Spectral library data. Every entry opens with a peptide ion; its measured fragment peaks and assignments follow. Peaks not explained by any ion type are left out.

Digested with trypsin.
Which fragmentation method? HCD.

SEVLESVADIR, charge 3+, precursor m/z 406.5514
86.097 57 (L/I immonium)
88.040 2 (D immonium)
102.055 13 (E immonium)
158.092 4 (y1-NH3)
159.113 7 (int(SV-CO))
175.119 24 (y1)
185.165 9 (int(VL-CO))
187.108 2 (int(SV))
189.087 13 (a2)
199.072 4 (b2-H2O)
201.123 10 (int(EV-CO))
213.160 7 (int(VL))
215.139 3 (int(LE-CO))
217.082 34 (b2)
229.119 3 (int(EV))
243.134 9 (int(LE))
271.177 6 (y2-NH3)
288.203 100 (y2)
298.140 3 (b3-H2O)
316.150 26 (b3)
322.176 3 (y6-NH3++)
330.166 5 (int(LES))
403.230 16 (y3)
411.224 2 (b4-H2O)
429.234 6 (b4)
474.267 34 (y4)
573.335 3 (y5)
660.372 5 (y6)
789.406 2 (y7)
Assignment confidence: 0.99

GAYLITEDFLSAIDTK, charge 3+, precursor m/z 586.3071
129.066 7 (b2)
129.103 17 (y1-H2O)
130.086 9 (y1-NH3)
131.082 7 (int(SA-CO))
136.076 100 (Y immonium)
147.113 17 (y1)
159.077 9 (int(SA))
173.129 9 (int(LS-CO))
187.144 8 (int(IT-CO))
197.129 5 (int(IT-H2O))
201.124 14 (int(LS))
203.103 11 (int(TE-CO))
215.139 5 (int(IT))
217.082 6 (int(DT))
229.119 11 (int(ID))
231.097 6 (int(TE))
235.109 7 (int(AY))
248.161 38 (y2)
263.103 5 (int(DF))
272.159 7 (int(LSA))
277.156 9 (int(YL))
292.130 38 (b3)
346.124 17 (int(TED))
363.187 20 (y3)
377.219 8 (a4)
405.213 23 (b4)
476.274 16 (y4)
518.301 9 (b5)
547.306 20 (y5)
616.334 5 (y6-H2O)
634.341 81 (y6)
747.425 18 (y7)
894.489 10 (y8)
1009.520 6 (y9)
1138.559 4 (y10)
Assignment confidence: 0.99